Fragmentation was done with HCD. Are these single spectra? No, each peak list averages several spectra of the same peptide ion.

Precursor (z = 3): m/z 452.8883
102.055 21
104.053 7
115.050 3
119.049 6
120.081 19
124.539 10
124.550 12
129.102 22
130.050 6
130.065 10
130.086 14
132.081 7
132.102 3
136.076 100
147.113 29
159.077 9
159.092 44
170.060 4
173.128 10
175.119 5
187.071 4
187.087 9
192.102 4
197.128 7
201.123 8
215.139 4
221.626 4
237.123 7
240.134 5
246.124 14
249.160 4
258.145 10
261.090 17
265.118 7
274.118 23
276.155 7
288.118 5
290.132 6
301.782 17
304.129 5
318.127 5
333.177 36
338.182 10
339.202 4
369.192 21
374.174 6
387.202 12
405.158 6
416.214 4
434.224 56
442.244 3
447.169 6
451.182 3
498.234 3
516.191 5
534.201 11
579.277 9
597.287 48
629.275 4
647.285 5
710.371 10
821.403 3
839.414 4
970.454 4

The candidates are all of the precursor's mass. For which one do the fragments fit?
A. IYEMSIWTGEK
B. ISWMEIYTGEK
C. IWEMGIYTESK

Candidate B: ISWMEIYTGEK. Matched fragment ions of the b and y series: 4 for A, 11 for B and 1 for C.

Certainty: 99%
Interpreted peaks: 102.055 -> imm. E | 104.053 -> imm. M | 129.102 -> y1-H2O | 130.086 -> y1-NH3 | 136.076 -> imm. Y | 147.113 -> y1 | 159.077 -> internal TG | 159.092 -> imm. W | 173.128 -> a2 | 187.071 -> internal GE | 201.123 -> b2 | 237.123 -> internal YT-CO | 246.124 -> internal SW-CO | 258.145 -> y2-H2O | 261.090 -> internal ME | 265.118 -> internal YT | 274.118 -> internal SW | 276.155 -> y2 | 288.118 -> internal TGE | 290.132 -> internal WM-CO | 318.127 -> internal WM | 333.177 -> y3 | 369.192 -> b3-H2O | 374.174 -> internal MEI | 387.202 -> b3 | 405.158 -> internal SWM | 416.214 -> y4-H2O | 434.224 -> y4 | 447.169 -> internal WME | 451.182 -> internal YTGE | 534.201 -> internal SWME | 579.277 -> y5-H2O | 597.287 -> y5 | 629.275 -> b5-H2O | 647.285 -> b5 | 710.371 -> y6 | 821.403 -> y7-H2O | 839.414 -> y7 | 970.454 -> y8